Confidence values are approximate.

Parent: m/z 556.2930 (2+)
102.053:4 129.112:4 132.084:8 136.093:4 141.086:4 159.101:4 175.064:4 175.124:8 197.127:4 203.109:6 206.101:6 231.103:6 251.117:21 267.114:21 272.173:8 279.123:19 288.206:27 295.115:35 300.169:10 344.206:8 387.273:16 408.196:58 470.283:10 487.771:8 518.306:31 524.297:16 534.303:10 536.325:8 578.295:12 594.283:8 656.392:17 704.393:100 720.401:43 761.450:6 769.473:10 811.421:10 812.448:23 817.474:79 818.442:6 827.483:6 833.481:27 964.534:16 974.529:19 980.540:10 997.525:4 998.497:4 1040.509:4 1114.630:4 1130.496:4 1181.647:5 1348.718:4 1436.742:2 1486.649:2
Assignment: M(ox)FLWMVIR - uncertain; alternatively M(ox)FLWMVLR - uncertain
Observed mass: 1110.571 Da
Ions assigned for the leading candidate: 288.21 y(2), 387.27 y(3), 518.31 y(4), 704.39 y(5), 817.47 y(6), 964.53 y(7), 295.12 b(2), 408.20 b(3), 594.28 b(4), 267.11 a(2), 524.30 precursor-CH4SO 2+, 300.17 int. LW

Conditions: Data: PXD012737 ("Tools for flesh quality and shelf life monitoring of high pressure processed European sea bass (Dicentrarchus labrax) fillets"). The sample originates from Dicentrarchus labrax. The study tests how high pressure processing (600 MPa, 25 °C, 5 min) affects the quality and shelf life of European sea bass fillets stored at 2 °C, compared with unprocessed control fillets. Label-free SWATH-MS proteomics was run on pooled myofibrillar and sarcoplasmic protein extracts from control and processed fillets after short-term and long-term storage. For digestion, trypsin was used. Source instrument: TripleTOF 5600.